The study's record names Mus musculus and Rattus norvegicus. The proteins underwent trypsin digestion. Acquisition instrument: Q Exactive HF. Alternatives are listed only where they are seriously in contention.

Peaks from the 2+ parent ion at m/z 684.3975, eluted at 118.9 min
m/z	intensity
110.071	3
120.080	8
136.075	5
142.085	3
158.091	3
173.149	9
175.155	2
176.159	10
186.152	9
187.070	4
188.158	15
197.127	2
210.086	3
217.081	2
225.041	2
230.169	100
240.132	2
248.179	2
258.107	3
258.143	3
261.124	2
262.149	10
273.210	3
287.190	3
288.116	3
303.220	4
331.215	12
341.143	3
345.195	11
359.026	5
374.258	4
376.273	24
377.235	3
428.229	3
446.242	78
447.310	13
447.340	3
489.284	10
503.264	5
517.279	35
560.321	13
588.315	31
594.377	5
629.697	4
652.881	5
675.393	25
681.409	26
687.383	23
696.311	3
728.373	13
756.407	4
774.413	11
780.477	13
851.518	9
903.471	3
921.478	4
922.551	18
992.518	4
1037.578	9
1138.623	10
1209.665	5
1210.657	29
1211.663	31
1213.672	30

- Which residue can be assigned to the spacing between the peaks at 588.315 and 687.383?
  They sit 99.068 apart, and that matches valine (V) (residue mass 99.068).

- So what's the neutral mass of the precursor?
  1366.780 Da, from (m/z − 1.00728) × 2.

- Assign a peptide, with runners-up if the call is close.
  [TMT6plex]-TDAAVSFAK[TMT6plex]
ID confidence: 0.99

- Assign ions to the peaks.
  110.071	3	unassigned
120.080	8	imm. F
136.075	5	unassigned
142.085	3	unassigned
158.091	3	unassigned
173.149	9	unassigned
175.155	2	unassigned
176.159	10	unassigned
186.152	9	unassigned
187.070	4	int DA
188.158	15	unassigned
197.127	2	unassigned
210.086	3	unassigned
217.081	2	unassigned
225.041	2	unassigned
230.169	100	whole tag
240.132	2	int AVS-H2O
248.179	2	unassigned
258.107	3	int DAA
258.143	3	int AVS
261.124	2	unassigned
262.149	10	unassigned
273.210	3	unassigned
287.190	3	unassigned
288.116	3	unassigned
303.220	4	a1
331.215	12	b1
341.143	3	unassigned
345.195	11	unassigned
359.026	5	unassigned
374.258	4	unassigned
376.273	24	y1
377.235	3	unassigned
428.229	3	b2-H2O
446.242	78	b2
447.310	13	y2
447.340	3	unassigned
489.284	10	a3
503.264	5	unassigned
517.279	35	b3
560.321	13	a4
588.315	31	b4
594.377	5	y3
629.697	4	unassigned
652.881	5	unassigned
675.393	25	p-H2O²⁺
681.409	26	y4
687.383	23	b5
696.311	3	unassigned
728.373	13	unassigned
756.407	4	b6-H2O
774.413	11	b6
780.477	13	y5
851.518	9	y6
903.471	3	b7-H2O
921.478	4	b7
922.551	18	y7
992.518	4	b8
1037.578	9	y8
1138.623	10	unassigned
1209.665	5	unassigned
1210.657	29	unassigned
1211.663	31	unassigned
1213.672	30	unassigned

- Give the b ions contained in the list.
  b1, b2, b3, b4, b5, b6, b7 and b8.

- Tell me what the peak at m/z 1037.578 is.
  The peak at m/z 1037.578 is assigned to y8, which represents the last 8 residues (DAAVSFAK), charge 1+.

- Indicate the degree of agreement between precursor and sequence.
  The computed m/z is 684.4004; the error is therefore -4.2 ppm.

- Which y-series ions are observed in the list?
  y1, y2, y3, y4, y5, y6, y7 and y8.